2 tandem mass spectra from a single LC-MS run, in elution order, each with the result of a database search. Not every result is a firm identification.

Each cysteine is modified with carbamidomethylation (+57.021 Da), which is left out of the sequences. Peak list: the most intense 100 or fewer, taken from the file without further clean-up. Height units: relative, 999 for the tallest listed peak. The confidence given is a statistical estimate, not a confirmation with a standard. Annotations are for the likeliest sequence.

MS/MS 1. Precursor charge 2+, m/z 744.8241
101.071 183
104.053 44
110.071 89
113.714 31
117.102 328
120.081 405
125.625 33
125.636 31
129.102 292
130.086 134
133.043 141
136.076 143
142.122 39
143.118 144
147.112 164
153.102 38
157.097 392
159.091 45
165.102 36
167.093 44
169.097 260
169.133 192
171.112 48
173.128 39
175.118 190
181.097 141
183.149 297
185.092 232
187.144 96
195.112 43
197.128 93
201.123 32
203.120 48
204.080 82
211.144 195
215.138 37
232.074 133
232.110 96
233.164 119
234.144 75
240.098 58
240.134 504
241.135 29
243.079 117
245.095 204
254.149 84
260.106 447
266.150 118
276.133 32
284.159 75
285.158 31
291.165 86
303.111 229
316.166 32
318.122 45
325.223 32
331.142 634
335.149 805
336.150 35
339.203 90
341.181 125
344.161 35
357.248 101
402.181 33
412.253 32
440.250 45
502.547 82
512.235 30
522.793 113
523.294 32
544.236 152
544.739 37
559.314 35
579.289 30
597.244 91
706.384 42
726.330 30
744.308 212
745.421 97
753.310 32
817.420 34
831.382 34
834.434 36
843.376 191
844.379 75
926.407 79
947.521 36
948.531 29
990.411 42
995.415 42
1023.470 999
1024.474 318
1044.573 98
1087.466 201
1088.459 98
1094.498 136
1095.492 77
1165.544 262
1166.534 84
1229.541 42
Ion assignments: 104.053: imm(M), 120.081: imm(F), 133.043: imm(C(cam)), 175.118: y1, 232.110: a2, 240.134: internal AAP, 241.135: internal AAP 13C, 260.106: b2, 303.111: internal CAA, 318.122: y2-NH3, 331.142: b3, 335.149: y2, 336.150: y2 13C, 344.161: internal PM(ox)V, 402.181: b4, 512.235: y8-CH4SO^2+, 544.236: y8^2+, 544.739: y8^2+ 13C, 597.244: y4, 843.376: y6, 844.379: y6 13C, 990.411: y7, 1023.470: y8-CH4SO, 1024.474: y8-CH4SO 13C, 1087.466: y8, 1094.498: y9-CH4SO, 1095.492: y9-CH4SO 13C, 1165.544: y10-CH4SO, 1229.541: y10
Leading candidate: VCAAPM(ox)VFFDCR
Estimated confidence: 99%
Cleavages seen: 8 of 11 | Residues the ladder does not order: V1-C2, V7-F8, F9-D10

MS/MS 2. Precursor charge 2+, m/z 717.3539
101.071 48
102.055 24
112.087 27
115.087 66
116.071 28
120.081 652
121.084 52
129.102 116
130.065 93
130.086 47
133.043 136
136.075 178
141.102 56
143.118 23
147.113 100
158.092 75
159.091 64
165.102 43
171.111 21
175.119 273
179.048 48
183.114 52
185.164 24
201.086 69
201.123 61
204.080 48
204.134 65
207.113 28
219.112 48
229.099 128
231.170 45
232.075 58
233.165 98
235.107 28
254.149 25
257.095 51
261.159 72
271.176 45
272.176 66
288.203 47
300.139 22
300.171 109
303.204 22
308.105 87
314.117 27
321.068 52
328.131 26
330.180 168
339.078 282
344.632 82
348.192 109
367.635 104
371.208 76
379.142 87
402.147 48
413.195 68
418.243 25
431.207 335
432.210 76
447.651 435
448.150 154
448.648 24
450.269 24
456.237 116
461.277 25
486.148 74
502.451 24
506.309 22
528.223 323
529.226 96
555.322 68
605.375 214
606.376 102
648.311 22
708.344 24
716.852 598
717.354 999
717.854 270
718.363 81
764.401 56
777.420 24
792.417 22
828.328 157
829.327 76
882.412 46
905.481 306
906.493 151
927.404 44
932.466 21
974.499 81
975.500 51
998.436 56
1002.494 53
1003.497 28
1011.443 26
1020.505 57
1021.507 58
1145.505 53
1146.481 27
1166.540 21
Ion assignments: nothing assigned
Leading candidate: no reliable match

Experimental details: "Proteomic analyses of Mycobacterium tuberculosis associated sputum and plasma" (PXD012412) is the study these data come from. Organisms in this study: Mycobacterium tuberculosis and Homo sapiens. Sample details: extract: FASP tryptic digest. The protein sample was treated with trypsin for digestion. Tandem mass spectra were obtained on Q Exactive by means of HCD fragmentation.